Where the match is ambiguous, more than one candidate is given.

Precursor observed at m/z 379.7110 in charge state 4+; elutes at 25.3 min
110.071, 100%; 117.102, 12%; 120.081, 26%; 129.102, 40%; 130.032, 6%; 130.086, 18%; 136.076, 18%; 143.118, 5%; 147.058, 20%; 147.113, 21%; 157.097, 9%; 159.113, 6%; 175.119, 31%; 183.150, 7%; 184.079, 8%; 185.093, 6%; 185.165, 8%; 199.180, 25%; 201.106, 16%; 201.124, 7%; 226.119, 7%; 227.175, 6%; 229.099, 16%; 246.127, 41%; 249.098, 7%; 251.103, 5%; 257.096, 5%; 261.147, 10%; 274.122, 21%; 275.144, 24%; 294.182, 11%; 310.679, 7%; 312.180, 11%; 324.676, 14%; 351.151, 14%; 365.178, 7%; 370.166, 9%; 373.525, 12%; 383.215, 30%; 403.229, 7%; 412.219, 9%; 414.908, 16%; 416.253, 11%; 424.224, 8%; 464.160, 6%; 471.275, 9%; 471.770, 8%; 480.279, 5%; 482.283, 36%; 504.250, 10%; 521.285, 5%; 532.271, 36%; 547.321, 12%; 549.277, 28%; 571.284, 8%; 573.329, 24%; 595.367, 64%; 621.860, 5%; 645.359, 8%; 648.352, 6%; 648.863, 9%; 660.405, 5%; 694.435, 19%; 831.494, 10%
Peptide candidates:
1) VC(+71.04)PSVQHVLVAHR | near certain
PTMs: propionamide on C2
Chemical formula: C66H110N22O17S
Calculated mass: 1514.8140 Da
Mass error: +0.6 ppm
Intensity explained: 48%
Observed mass: 1514.815 Da
Order taken from the database: V1-C2, S4-V5
Interpreted peaks:
ion	m/z
Imm-H	110.071
PS-CO internal	157.097
y1	175.119
PS internal	185.093
a2	246.127
b2	274.122
y2	312.180
y3	383.215
PSVQ internal	412.219
y11 3+	414.908
y7 2+	416.253
y8-NH3 2+	471.770
y8 2+	480.279
y4	482.283
PSVQH internal	549.277
y10 2+	573.329
y5	595.367
y11 2+	621.860
y6	694.435
y7	831.494

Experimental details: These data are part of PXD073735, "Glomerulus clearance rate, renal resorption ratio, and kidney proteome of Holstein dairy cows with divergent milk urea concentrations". The sample under study is from Bos taurus. The sample: strain: German Holstein; material: kidney cortex and medulla; medium: total mixed ration, 15% crude protein. Protein digestion was performed with trypsin. MS instrument: Q Exactive HF.